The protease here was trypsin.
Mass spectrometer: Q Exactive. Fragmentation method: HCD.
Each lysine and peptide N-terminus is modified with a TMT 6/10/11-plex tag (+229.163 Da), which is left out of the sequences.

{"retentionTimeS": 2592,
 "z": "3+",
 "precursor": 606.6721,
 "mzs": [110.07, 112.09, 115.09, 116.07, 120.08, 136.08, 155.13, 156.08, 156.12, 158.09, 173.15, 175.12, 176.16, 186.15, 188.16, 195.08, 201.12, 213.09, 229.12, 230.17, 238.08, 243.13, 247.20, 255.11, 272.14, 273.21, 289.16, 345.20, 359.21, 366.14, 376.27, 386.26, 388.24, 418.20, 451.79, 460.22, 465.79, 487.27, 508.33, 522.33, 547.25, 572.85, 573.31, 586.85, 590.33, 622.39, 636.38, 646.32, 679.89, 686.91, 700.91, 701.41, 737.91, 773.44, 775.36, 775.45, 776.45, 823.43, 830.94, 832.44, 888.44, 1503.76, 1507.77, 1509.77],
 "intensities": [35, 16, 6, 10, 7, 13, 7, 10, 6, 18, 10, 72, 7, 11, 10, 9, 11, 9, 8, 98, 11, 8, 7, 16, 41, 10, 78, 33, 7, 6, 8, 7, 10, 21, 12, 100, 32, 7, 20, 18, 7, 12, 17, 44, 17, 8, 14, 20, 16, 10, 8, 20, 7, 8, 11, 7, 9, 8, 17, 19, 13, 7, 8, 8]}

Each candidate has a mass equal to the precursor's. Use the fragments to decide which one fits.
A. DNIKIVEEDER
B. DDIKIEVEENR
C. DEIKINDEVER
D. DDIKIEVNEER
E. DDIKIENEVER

The peptide is DDIKIEVEENR (B).

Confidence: 0.99
Ion assignments:
175.12: y1
289.16: y2
418.20: y3
547.25: y4
646.32: y5
775.36: y6
888.44: y7
679.89: y9++
345.20: b1
460.22: b2
573.31: b3
465.79: b4++
522.33: b5++
586.85: b6++
636.38: b7++
700.91: b8++
158.09: y1-NH3
272.14: y2-NH3
201.12: internal DI-CO
229.12: internal DI
243.13: internal IE
112.09: imm R-NH3
230.17: whole tag